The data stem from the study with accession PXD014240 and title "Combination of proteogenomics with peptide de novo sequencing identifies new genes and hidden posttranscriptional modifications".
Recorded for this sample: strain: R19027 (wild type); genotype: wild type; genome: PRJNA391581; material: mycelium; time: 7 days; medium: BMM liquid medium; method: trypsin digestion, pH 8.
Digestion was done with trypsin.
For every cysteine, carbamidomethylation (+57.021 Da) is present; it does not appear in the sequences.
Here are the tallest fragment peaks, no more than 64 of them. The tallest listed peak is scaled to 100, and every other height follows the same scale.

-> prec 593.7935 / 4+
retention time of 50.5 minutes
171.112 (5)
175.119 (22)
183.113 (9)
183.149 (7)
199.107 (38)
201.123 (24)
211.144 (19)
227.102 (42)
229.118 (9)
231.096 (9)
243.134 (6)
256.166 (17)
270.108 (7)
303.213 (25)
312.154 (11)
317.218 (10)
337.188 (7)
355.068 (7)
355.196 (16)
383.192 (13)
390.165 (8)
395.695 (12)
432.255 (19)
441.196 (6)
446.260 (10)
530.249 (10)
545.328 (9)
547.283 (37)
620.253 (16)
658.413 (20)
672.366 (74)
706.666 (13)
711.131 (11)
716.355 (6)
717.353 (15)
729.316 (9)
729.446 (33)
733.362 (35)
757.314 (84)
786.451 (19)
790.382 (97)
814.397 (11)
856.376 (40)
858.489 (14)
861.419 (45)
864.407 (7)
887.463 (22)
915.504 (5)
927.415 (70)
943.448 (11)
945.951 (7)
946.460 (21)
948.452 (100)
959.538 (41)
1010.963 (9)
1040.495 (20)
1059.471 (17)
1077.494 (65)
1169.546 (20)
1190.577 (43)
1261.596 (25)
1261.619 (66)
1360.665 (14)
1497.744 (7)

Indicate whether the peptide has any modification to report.
No, none.

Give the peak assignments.
948.452: y8
790.382: y6
757.314: int PEYTEH
1261.619: y11
1077.494: y9
861.419: y7
1190.577: y10
227.102: int PE
199.107: int PE-CO
547.283: y4
733.362: y5
303.213: y2
175.119: y1
432.255: y3
211.144: int LP
256.166: b3
620.253: int PEYTE
395.695: y6++
231.096: int TE
390.165: int PEY
945.951: y16++
183.149: int LP-CO
1497.744: y13
243.134: int LE
171.112: int VA

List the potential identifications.
AALPEYTEHVALESAGWDEKR
P(correct): 99%
Probable second peptide in the scan: EVTEALVEGLK, charge 2, m/z 594.33; its peaks: b2 229.118, y3 317.218, y4 446.260, y5 545.328, y6 658.413, y7 729.446, y8 858.489, y9 959.538